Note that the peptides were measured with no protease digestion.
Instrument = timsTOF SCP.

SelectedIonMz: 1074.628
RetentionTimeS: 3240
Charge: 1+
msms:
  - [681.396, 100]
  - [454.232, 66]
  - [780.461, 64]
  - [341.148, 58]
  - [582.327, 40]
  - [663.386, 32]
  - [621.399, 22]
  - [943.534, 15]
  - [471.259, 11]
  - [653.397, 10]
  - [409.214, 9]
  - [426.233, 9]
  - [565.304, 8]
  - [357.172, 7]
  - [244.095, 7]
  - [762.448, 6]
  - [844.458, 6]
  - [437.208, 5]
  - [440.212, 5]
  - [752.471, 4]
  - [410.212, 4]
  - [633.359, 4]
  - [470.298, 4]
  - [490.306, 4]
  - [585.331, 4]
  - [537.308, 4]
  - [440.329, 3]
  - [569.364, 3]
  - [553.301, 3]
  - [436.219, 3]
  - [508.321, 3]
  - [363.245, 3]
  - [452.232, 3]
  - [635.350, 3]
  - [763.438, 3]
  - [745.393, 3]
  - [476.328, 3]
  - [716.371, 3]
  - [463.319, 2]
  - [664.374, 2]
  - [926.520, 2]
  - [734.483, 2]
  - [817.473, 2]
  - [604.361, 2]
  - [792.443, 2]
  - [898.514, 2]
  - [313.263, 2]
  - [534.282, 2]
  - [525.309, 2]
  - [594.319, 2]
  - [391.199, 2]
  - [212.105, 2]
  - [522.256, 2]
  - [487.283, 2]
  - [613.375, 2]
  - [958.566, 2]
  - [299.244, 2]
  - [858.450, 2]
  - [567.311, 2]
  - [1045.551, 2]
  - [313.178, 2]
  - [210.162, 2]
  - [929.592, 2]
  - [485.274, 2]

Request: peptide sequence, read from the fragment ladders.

Given a precursor m/z of 1074.628 and a charge of 1+, the neutral mass equals 1073.621 Da.

b series (read from the N-terminus; start 1.007, a proton):
b2 212.105: +211.098 = maybe N + P; order not shown
b3 341.148: +129.043 = E
b4 454.232: +113.084 = L/I
b5 582.327: +128.095 = K
b6 681.396: +99.069 = V
b7 780.461: +99.065 = V
b8 943.534: +163.073 = Y
How far from the last b ion to MH+ minus water? 113.08 = L/I

These singly charged ions give only part of the sequence: (211.098 Da)ELKVVYL. Read L as L or I.

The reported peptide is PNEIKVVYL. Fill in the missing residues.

PN accounts for the 211.098 gap (calc. 211.096).
Calculated mass 1073.612 Da; observed 1073.621 Da.

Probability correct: 99%
Peak identities:
* 212.105 = b2
* 244.095 = internal-NE
* 341.148 = b3
* 426.233 = a4
* 436.219 = b4-H2O
* 437.208 = b4-NH3
* 440.329 = internal-IKVV
* 454.232 = b4
* 470.298 = internal-EIKV
* 485.274 = internal-NEIK
* 490.306 = internal-KVVY
* 565.304 = b5-NH3
* 582.327 = b5
* 621.399 = y5
* 653.397 = a6
* 663.386 = b6-H2O
* 664.374 = b6-NH3
* 681.396 = b6
* 734.483 = y6
* 752.471 = a7
* 762.448 = b7-H2O
* 763.438 = b7-NH3
* 780.461 = b7
* 943.534 = b8